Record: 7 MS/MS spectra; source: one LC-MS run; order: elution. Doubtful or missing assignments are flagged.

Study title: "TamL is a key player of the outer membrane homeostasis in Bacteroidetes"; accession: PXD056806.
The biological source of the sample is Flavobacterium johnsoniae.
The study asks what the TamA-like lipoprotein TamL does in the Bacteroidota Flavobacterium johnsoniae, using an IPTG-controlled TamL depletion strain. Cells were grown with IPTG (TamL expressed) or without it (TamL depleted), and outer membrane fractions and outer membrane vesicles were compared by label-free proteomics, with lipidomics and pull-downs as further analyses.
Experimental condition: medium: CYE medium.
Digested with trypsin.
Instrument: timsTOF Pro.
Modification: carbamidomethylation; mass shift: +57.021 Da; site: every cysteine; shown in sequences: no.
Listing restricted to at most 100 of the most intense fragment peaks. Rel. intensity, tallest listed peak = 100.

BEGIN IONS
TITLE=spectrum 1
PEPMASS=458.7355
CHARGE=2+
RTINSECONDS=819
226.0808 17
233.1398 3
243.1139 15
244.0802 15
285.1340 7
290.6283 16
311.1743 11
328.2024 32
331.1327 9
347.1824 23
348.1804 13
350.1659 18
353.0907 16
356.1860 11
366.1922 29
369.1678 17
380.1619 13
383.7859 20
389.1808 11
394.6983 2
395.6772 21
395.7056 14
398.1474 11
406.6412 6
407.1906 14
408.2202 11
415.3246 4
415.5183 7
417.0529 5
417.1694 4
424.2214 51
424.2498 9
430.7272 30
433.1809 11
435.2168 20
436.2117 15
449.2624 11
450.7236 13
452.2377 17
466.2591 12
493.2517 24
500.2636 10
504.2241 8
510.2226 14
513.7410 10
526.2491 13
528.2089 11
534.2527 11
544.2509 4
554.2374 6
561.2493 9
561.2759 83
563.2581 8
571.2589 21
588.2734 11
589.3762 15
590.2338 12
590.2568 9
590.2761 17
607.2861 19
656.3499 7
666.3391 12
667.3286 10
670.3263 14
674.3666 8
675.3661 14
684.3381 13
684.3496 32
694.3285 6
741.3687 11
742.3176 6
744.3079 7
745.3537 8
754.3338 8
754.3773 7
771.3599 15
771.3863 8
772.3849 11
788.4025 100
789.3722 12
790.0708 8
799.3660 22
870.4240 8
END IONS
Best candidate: unidentified

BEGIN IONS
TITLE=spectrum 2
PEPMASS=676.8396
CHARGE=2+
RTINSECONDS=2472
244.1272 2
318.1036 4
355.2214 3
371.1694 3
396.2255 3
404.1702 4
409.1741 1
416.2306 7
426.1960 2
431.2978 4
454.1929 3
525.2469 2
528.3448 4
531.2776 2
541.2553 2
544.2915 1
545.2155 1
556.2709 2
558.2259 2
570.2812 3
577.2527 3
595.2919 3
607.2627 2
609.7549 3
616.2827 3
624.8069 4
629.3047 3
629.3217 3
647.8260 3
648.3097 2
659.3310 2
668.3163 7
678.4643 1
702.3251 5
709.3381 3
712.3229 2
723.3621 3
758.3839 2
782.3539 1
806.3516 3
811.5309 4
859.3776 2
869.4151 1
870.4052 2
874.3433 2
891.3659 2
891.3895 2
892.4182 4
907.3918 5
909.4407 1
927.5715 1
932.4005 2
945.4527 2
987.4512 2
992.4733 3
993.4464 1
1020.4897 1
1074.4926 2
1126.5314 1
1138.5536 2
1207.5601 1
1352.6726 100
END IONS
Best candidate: no reliable match

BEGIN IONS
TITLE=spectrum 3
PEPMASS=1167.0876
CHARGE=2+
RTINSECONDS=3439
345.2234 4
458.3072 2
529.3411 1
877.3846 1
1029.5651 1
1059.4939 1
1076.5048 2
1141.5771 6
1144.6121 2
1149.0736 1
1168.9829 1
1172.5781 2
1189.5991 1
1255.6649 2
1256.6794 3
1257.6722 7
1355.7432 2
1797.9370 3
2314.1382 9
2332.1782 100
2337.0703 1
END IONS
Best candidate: none found

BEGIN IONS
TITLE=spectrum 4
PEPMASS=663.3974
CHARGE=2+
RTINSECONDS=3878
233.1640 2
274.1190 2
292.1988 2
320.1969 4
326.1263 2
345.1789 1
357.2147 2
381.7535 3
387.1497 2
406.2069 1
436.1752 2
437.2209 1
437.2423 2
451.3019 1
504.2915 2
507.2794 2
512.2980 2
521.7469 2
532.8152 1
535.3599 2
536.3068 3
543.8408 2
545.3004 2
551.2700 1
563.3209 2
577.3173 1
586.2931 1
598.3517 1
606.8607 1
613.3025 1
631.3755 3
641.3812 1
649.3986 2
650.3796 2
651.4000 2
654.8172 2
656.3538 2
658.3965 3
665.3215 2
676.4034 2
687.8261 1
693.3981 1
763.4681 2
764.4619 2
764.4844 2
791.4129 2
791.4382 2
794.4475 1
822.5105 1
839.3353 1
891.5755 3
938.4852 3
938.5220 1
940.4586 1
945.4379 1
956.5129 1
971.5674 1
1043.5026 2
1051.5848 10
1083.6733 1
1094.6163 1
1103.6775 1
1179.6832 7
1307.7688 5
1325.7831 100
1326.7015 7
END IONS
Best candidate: unassigned

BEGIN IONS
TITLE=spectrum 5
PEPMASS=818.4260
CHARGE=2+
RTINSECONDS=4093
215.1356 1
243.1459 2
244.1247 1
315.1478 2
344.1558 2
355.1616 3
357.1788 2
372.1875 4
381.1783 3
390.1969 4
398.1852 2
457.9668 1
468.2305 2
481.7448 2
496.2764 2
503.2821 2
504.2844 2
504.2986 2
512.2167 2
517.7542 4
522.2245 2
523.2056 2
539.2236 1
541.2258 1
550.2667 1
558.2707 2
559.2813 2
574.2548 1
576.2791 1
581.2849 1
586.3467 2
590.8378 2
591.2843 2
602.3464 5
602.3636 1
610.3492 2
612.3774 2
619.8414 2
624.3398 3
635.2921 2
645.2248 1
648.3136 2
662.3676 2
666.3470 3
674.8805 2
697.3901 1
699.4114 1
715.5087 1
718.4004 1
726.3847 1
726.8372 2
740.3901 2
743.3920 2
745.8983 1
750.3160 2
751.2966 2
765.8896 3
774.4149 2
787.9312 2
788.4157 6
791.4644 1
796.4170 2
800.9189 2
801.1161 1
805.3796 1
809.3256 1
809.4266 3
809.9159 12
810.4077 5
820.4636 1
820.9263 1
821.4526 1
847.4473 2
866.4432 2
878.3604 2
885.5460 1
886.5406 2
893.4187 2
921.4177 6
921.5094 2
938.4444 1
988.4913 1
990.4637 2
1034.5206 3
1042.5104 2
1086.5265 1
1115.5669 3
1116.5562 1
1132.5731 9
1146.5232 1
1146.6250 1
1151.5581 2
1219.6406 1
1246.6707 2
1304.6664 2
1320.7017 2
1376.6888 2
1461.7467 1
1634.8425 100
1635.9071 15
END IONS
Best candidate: unknown

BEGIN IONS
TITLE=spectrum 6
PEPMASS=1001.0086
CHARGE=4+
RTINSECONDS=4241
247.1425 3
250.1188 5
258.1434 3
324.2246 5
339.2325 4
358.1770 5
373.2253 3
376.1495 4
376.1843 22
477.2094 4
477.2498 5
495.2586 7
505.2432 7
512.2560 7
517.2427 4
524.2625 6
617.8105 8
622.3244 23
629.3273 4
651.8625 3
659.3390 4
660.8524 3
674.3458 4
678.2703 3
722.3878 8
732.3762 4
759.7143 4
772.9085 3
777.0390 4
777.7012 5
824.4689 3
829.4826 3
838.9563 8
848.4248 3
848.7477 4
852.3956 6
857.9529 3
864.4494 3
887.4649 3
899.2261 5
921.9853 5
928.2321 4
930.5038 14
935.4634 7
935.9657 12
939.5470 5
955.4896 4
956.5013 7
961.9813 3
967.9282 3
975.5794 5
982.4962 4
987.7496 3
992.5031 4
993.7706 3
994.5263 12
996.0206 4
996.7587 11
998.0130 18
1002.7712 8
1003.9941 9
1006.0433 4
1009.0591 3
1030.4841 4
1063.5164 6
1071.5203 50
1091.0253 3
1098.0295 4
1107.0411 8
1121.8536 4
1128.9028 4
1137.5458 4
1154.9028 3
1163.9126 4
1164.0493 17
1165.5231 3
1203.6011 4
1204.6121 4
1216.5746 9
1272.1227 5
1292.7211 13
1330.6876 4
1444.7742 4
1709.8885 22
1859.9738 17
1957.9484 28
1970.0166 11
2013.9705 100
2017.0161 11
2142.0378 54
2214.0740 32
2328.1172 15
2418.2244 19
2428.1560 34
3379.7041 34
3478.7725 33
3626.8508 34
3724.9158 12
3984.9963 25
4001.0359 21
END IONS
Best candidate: unknown
Part of the spectrum fits: EFVFVNNGTKPLIITNAQGSCGCTVPTSPKEPIAPGAK, 4+, precursor 1000.76. Ions: b3 376.1843, b5 622.3244, y13 1292.7211, y17 1709.8885, y20 2013.9705, y21 2142.0378, y24 2428.1560

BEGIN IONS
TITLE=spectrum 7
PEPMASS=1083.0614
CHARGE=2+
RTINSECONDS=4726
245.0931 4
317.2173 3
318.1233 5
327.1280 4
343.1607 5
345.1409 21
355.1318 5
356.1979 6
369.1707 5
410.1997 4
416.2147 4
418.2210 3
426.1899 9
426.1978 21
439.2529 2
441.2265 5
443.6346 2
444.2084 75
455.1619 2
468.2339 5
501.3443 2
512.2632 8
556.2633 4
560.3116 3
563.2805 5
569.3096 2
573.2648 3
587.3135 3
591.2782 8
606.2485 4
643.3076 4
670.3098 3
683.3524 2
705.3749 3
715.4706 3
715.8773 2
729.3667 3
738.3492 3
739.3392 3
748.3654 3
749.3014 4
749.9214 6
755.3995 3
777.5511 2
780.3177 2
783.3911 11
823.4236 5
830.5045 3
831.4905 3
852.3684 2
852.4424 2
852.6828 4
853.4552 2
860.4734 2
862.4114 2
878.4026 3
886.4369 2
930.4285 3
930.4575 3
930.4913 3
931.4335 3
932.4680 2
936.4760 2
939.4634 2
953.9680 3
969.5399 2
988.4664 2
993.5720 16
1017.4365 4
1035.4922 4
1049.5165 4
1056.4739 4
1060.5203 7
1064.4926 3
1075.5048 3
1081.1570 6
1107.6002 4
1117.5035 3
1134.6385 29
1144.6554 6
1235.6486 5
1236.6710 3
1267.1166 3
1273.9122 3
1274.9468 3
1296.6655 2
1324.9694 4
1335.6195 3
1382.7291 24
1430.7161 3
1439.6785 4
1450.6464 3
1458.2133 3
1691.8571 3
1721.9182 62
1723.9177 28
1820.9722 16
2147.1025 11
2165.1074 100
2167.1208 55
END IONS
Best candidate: no confident match